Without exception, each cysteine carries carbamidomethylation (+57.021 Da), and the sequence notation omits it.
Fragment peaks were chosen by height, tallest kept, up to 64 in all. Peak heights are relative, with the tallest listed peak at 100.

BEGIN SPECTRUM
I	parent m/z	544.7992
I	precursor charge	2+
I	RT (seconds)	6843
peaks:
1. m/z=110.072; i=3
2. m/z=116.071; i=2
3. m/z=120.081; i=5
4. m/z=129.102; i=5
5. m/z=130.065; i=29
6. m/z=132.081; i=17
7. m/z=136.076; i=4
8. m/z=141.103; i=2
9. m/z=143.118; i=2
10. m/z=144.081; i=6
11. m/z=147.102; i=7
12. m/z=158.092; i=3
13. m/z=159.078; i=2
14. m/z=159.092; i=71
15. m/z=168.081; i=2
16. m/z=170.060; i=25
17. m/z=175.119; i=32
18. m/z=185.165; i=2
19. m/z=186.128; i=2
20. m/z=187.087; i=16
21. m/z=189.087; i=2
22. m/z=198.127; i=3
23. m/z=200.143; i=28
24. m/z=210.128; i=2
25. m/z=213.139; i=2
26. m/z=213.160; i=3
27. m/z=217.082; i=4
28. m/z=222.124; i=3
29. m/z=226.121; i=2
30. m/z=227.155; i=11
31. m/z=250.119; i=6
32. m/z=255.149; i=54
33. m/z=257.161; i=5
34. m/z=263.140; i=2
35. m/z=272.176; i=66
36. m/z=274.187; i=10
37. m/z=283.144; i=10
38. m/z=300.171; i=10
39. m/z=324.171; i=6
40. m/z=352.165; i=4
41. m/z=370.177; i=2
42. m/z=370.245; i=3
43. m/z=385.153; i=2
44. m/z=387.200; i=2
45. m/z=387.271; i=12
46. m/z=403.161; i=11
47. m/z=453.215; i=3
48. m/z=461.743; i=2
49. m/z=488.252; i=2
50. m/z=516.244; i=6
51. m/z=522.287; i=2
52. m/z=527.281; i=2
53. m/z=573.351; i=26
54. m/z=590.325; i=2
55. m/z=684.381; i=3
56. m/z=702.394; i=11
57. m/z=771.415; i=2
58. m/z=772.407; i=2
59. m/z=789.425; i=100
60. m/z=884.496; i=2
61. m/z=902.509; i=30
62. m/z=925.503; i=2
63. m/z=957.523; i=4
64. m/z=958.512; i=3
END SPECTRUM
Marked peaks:
y6: 789.43
Imm-W: 159.09
a2: 272.18
y1: 175.12
y7: 902.51
y4: 573.35
y3: 387.27
y5: 702.39
internal SEW: 403.16
y2: 274.19
b2: 300.17
b4: 516.24
y2-NH3: 257.16
internal SE: 217.08
y1-NH3: 158.09
y5-H2O: 684.38
internal LV: 213.16
y3-NH3: 370.25
internal SEW-H2O: 385.15
y6-H2O: 771.42
y7-H2O: 884.50
b3: 387.20
internal SE-CO: 189.09
internal LV-CO: 185.17
a4: 488.25
Candidates, best first:
1. WLSEWLVR, almost certain, 99%
PTMs: none
Calculated monoisotopic mass: 1087.5815 Da
Bonds covered: 7 of 7
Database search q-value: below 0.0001

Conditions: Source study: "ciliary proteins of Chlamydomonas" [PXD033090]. The sample was obtained from Chlamydomonas reinhardtii. Sample conditions: strain: 21gr (CC-1690, mt+); genotype: wild type; material: cilia. The proteins were cleaved with trypsin. MS instrument: Q Exactive HF | fragmentation: HCD.